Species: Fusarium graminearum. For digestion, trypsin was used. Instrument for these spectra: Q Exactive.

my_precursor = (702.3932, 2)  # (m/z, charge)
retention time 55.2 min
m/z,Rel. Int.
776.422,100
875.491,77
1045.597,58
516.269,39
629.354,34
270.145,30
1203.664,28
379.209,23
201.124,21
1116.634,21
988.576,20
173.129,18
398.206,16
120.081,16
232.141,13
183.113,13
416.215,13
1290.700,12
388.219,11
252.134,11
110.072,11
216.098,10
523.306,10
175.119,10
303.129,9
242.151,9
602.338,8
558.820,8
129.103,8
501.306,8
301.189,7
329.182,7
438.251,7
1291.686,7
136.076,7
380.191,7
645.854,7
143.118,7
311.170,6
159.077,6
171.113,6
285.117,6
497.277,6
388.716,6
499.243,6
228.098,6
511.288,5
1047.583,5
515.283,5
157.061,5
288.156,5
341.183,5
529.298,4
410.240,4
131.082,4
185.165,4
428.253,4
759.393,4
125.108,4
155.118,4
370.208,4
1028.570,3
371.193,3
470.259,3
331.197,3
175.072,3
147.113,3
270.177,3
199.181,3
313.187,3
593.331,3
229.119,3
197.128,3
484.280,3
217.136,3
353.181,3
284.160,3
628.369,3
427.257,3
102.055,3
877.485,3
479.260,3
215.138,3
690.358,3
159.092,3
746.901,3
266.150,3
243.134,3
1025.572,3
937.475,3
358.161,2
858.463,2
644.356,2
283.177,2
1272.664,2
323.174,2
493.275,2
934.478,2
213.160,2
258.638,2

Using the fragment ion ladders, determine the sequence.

The precursor appears at m/z 702.3932 with charge 2+; its neutral mass is 1402.772 Da.

Start at 19.018 (water plus a proton) and follow the y series from the C-terminus:
y1 175.119: +156.101 = R
y2 232.141: +57.022 = G
y3 379.209: +147.068 = F
y4 516.269: +137.060 = H
y5 629.354: +113.085 = L/I
y6 776.422: +147.068 = F
y7 875.491: +99.069 = V
y8 988.576: +113.085 = L/I
y9 1045.597: +57.021 = G
y10 1116.634: +71.037 = A
y11 1203.664: +87.030 = S
y12 1290.700: +87.036 = S
MH+ exceeds the last y ion by 113.08, corresponding to L/I

b-ion ladder, read starting at the N-terminus, from a single proton (1.007):
b2 201.124: +200.117 = a gap consistent with L/I + S, or T + V
b3 288.156: +87.032 = S
b ion 416.215: +128.059 = a gap consistent with Q, or A + G
b ion 529.298: +113.083 = L/I
b ion 628.369: +99.071 = V
b ion 1025.572: +397.203 = an unread stretch
From the final b ion to the full peptide (MH+, water subtracted): 360.20 = an unread stretch

The matching sequence is LSSAGLVFLHFGR, which has a calculated mass of 1402.772 Da. Caveat: nothing in these steps tells L from I.

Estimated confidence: high
Assignments:
- 110.072: immonium H
- 120.081: immonium F
- 131.082: internal-SA-CO
- 143.118: internal-GL-CO
- 157.061: internal-SS-H2O
- 159.077: internal-SA
- 171.113: internal-GL
- 173.129: a2
- 175.072: internal-SS
- 175.119: y1
- 183.113: b2-H2O
- 185.165: internal-LV-CO
- 201.124: b2
- 213.160: internal-LV
- 216.098: internal-SAG
- 232.141: y2
- 242.151: internal-AGL
- 270.145: b3-H2O
- 288.156: b3
- 303.129: internal-SSAG
- 329.182: internal-SAGL
- 341.183: b4-H2O
- 379.209: y3
- 388.219: a5
- 388.716: y6++
- 398.206: b5-H2O
- 416.215: b5
- 438.251: y7++
- 499.243: y4-NH3
- 501.306: a6
- 511.288: b6-H2O
- 516.269: y4
- 523.306: y9++
- 529.298: b6
- 558.820: y10++
- 593.331: y11-H2O++
- 602.338: y11++
- 628.369: b7
- 629.354: y5
- 645.854: y12++
- 759.393: y6-NH3
- 776.422: y6
- 858.463: y7-NH3
- 875.491: y7
- 988.576: y8
- 1025.572: b10
- 1028.570: y9-NH3
- 1045.597: y9
- 1116.634: y10
- 1203.664: y11
- 1290.700: y12